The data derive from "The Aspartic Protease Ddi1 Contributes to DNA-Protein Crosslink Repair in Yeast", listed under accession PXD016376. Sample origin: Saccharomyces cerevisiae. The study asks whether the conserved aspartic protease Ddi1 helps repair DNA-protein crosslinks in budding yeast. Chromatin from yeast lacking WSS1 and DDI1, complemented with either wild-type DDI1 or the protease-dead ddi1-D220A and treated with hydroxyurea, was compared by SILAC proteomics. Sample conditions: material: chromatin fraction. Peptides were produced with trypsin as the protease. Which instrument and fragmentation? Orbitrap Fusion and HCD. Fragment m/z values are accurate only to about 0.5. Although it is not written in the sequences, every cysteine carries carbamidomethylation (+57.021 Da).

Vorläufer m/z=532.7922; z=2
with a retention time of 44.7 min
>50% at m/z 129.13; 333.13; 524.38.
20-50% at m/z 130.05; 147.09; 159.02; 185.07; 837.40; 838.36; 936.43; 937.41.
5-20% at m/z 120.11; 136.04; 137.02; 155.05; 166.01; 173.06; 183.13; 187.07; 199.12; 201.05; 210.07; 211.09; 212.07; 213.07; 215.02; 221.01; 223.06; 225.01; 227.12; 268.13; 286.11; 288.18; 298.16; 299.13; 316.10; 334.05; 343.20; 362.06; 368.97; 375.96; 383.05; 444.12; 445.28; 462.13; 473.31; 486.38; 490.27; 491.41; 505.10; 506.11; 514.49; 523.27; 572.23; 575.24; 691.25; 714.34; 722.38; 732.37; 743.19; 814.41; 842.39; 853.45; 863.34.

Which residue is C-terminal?
Lysine (K).

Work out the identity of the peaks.
147.09 → y1
333.13 → y2
462.13 → y3
575.24 → y4
288.18 → y4²⁺
722.38 → y5
837.40 → y6
936.43 → y7
343.20 → b3
490.27 → b4
732.37 → b6
129.13 → y1-H2O
316.10 → y2-NH3
210.07 → b2-H2O
473.31 → b4-NH3
714.34 → b6-H2O
120.11 → F immonium
159.02 → W immonium
838.36 → y6 M+1
937.41 → y7 M+1

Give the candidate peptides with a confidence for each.
KVDFLEWK 0.99